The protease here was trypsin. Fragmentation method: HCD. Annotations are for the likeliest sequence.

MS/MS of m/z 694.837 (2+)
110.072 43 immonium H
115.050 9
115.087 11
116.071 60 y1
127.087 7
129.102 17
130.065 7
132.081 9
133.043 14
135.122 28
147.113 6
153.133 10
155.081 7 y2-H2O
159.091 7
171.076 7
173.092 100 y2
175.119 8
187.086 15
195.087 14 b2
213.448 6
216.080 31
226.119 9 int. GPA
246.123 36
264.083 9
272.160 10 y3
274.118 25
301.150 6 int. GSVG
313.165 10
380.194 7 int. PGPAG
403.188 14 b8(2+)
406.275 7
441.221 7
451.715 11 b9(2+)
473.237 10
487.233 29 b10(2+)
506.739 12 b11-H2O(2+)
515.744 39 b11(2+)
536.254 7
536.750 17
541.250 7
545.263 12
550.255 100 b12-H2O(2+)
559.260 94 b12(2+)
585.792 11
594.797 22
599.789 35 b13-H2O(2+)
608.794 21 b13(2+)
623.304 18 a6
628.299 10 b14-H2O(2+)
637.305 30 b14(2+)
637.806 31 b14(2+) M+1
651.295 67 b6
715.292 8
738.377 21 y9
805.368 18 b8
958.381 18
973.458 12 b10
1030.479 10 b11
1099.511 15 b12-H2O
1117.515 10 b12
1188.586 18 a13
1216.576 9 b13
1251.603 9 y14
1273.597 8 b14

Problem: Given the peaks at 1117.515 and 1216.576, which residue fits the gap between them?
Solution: A gap of 99.061 fits valine (V), residue mass 99.068.

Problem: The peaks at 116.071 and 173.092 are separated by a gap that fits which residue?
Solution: The gap is 57.021, which matches glycine (G), residue mass 57.021.

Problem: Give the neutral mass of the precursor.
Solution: A neutral mass of 1387.659 Da follows from (m/z − 1.00728) × 2.

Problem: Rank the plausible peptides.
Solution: HGNRGEPGPAGSVGP
Assignment confidence: confident

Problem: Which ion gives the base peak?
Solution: It is b12-H2O(2+) at m/z 550.255: the first 12 residues (HGNRGEPGPAGS), charge 2+ after loss of water.